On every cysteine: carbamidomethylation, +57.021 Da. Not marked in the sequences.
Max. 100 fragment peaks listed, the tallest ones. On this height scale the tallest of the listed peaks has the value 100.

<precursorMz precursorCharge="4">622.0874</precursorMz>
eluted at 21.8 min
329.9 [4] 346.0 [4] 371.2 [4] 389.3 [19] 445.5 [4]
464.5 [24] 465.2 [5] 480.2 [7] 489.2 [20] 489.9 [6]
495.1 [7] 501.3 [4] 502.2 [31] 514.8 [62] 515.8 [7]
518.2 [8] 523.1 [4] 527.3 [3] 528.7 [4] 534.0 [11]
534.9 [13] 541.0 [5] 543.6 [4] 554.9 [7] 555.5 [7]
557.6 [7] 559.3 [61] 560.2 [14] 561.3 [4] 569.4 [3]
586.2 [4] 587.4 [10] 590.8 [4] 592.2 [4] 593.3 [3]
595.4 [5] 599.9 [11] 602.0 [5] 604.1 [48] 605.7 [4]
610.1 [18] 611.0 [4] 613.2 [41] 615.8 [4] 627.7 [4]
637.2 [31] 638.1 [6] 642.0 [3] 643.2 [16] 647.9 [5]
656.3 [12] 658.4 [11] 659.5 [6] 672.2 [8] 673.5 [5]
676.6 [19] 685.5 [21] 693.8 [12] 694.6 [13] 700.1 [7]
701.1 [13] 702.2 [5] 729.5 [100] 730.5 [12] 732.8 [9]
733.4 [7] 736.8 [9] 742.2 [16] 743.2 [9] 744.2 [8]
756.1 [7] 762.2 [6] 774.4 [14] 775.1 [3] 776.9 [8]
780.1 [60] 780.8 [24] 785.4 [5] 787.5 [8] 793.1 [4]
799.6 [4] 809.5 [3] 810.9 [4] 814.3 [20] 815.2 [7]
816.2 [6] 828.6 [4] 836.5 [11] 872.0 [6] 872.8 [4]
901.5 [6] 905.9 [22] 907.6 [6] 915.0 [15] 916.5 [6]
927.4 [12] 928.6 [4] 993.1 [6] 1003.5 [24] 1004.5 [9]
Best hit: AMLQDIAALTGGQVISEEVGLELK
How sure: high, 99%
Mods: none | Molecular formula: C108H185N27O37S | Monoisotopic mass: 2484.3145 Da | Precursor mass error: +2.4 ppm | Intensity explained: 44% | Cleavages seen: 12 of 23 | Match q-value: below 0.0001 | Observed mass: 2484.320 Da | Order taken from the database: A1-A8, G12-V14, E22-K24
Fragment matches:
371.2  y3-H2O
389.3  y3
502.2  y4
514.8  b10++
559.3  y5
560.2  y5 M+1
658.4  y6
672.2  b6 or y12++
676.6  b14-H2O++
685.5  b14++
701.1  y13++
729.5  y14++
742.2  b15++
780.1  y15++
787.5  y7
814.3  b8
815.2  b8 M+1
836.5  y16++
916.5  y8
927.4  b9
928.6  b9 M+1
1003.5  y9
1004.5  y9 M+1

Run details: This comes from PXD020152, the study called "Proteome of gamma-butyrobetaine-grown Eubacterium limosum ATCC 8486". organism=Eubacterium limosum. Sample details: strain: ATCC 8486; genome: CP019962.1; material: cells; treatment: gamma-butyrobetaine as growth substrate; dose: 50 mM; medium: defined anaerobic low salt medium. The enzyme used for digestion was trypsin. Instrument for these spectra: Orbitrap Fusion. Expect fragment mass errors of up to 0.5 m/z.